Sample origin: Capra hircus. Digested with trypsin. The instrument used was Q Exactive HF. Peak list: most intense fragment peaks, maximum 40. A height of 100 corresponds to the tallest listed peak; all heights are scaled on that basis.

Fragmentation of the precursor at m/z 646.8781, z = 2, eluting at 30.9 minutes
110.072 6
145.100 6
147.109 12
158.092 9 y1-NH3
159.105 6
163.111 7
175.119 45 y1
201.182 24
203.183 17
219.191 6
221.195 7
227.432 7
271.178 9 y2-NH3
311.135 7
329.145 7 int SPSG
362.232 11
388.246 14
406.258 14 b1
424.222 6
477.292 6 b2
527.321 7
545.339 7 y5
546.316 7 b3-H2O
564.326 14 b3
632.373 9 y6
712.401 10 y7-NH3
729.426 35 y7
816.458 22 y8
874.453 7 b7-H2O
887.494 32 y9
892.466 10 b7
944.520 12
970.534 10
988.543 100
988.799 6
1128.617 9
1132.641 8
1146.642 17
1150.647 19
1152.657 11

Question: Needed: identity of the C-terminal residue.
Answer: Arginine, written R.

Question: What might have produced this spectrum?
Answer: (itraq8)-TASPSGSLLR
Match probability: 0.99

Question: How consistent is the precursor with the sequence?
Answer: Against the calculated m/z of 646.8774, the error is +1.1 ppm.

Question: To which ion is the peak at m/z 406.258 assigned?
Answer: m/z 406.258 is labelled b1, which refers to the first residue (T), charge 1+.

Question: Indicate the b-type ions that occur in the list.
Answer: b1, b2, b3 and b7.